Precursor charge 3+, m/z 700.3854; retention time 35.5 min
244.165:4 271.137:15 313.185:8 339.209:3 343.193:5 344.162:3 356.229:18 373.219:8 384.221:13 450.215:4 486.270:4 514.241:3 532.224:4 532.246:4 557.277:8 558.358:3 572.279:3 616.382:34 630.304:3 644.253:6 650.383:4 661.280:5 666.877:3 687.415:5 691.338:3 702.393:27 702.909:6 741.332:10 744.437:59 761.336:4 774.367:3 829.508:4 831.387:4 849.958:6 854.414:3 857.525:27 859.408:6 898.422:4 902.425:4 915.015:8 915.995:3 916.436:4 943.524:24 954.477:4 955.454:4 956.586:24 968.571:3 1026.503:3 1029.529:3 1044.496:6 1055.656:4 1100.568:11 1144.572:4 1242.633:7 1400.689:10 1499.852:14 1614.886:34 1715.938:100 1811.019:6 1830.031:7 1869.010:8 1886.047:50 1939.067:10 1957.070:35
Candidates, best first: {"AAAGITDTTNQVVIGAPFKPK": 0.99}
Calculated mass: 2098.1423 Da
Mass error: -3.8 ppm
Matched intensity: 72%
Cleavages seen: 14 of 20
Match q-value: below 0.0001
Source protein: Helix-turn-helix DNA-binding protein RodZ (rodZ, A0A0H3C4V7)
Organism: Caulobacter vibrioides
Specificity: one end was not made by the enzyme
Matched peaks:
244.165 4 y2
271.137 15 b4
313.185 8 internal-AAGI
339.209 3 ?
343.193 5 ?
344.162 3 ?
356.229 18 a5
373.219 8 ?
384.221 13 b5
450.215 4 ?
486.270 4 ?
514.241 3 ?
532.224 4 ?
532.246 4 ?
557.277 8 ?
558.358 3 ?
572.279 3 ?
616.382 34 y5
630.304 3 ?
644.253 6 ?
650.383 4 ?
661.280 5 ?
666.877 3 ?
687.415 5 y6
691.338 3 ?
702.393 27 ?
702.909 6 ?
741.332 10 ?
744.437 59 y7
761.336 4 ?
774.367 3 ?
829.508 4 ?
831.387 4 ?
849.958 6 y16-17^2
854.414 3 ?
857.525 27 y8
859.408 6 ?
898.422 4 b10-18
902.425 4 ?
915.015 8 y17^2
915.995 3 ?
916.436 4 b10
943.524 24 y18^2
954.477 4 ?
955.454 4 ?
956.586 24 y9
968.571 3 ?
1026.503 3 ?
1029.529 3 ?
1044.496 6 b11
1055.656 4 y10
1100.568 11 ?
1144.572 4 ?
1242.633 7 b13
1400.689 10 ?
1499.852 14 y14
1614.886 34 y15
1715.938 100 y16
1811.019 6 y17-18
1830.031 7 ?
1869.010 8 y18-17
1886.047 50 y18
1939.067 10 y19-18
1957.070 35 y19

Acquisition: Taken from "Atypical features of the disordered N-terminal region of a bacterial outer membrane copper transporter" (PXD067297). Sample origin: Caulobacter vibrioides NA1000. Sample conditions: strain: NA1000; medium: PYE. Protease used: trypsin. Source instrument: timsTOF Pro.